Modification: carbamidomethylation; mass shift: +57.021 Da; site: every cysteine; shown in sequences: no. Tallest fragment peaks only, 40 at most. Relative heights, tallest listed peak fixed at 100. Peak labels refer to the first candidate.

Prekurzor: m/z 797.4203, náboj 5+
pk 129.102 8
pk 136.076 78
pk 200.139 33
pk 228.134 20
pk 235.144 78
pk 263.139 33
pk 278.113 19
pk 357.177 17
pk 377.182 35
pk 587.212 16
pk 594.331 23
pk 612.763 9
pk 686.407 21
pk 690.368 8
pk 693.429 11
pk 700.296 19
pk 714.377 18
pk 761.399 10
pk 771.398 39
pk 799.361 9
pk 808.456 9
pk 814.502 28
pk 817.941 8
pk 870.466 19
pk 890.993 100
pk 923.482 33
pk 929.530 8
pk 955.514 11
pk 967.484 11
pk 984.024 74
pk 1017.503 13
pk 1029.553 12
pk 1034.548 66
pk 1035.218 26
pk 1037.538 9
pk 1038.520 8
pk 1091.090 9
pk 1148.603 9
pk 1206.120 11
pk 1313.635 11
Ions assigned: y6 686.407 | y7 +K 814.502 | y8 +D 929.530 | y15++ 890.993 | y15+++ 594.331 | y16++ +E 955.514 | y17++ +G 984.024 | y18++ +T 1034.548 | y19++ +L 1091.090 | y20++ +D 1148.603 | y21++ +D 1206.120 | y28+++ 1035.218 | b2 +VY 263.139 | b3 +N 377.182 | y1-H2O 129.102 | a2 235.144 | internal-NI-CO 200.139 | internal-NI 228.134 | internal-YN 278.113 | internal-NIE 357.177 | imm Y 136.076
Assignment: VYNIEFNPPKTVGIDDLTGEPLIQREDDKPETVIK 90%
Mods: none; Precursor mass error: +1.9 ppm; Explained intensity: 72%; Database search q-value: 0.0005; Organism: Homo sapiens; Order not shown by the fragments: V1-Y2, I4-N7, P8-I14, P21-D27, P30-K35

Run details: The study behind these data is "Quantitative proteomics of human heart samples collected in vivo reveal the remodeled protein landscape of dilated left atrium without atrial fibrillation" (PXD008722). In terms of species, the sample is from Homo sapiens. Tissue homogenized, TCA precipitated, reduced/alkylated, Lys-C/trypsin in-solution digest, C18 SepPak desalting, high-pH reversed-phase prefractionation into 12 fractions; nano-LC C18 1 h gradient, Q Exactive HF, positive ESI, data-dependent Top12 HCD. Experimental condition: material: right atrium biopsy; clinical group: mitral valve regurgitation; fraction: 10. Proteins were proteolysed with trypsin. Fragmented using HCD.